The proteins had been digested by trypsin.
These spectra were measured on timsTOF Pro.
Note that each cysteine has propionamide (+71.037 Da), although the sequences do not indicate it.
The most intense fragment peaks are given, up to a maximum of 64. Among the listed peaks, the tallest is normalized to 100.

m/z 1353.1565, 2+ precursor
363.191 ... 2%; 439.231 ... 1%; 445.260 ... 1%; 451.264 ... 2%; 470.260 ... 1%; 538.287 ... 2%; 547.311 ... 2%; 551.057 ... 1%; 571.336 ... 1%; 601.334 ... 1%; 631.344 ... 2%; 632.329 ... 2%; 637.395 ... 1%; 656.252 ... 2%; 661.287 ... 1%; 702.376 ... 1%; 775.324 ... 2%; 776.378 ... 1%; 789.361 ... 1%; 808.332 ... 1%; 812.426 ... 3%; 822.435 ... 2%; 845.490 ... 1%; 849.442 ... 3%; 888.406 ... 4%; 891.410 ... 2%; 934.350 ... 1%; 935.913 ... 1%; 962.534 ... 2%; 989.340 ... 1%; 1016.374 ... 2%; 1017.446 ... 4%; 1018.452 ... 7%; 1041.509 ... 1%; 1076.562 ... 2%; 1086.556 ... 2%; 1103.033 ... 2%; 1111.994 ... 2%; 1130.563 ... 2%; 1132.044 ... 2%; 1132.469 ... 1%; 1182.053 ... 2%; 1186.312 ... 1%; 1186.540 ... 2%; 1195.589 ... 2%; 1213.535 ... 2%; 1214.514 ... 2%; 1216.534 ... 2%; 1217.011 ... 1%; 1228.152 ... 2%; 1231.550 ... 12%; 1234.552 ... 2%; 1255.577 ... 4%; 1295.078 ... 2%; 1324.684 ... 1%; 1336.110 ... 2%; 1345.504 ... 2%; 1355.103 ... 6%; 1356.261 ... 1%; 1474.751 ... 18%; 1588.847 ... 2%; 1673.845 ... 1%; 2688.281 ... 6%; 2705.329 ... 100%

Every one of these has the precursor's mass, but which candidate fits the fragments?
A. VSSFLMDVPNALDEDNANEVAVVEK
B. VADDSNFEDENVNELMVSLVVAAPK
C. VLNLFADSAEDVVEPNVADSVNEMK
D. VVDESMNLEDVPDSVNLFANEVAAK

Select D (VVDESMNLEDVPDSVNLFANEVAAK). Matched b and y fragment ions: 0 for A, 0 for B, 0 for C and 13 for D.

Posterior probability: 0.99
Explained peaks: 631.344 y6, 702.376 y7, 849.442 y8, 962.534 y9, 1076.562 y10, 1474.751 y14, 1132.044 y21^2+, 661.287 b6, 775.324 b7, 888.406 b8, 1017.446 b9, 1132.469 b10, 1231.550 b11, 1213.535 b11-18, 1214.514 b11-17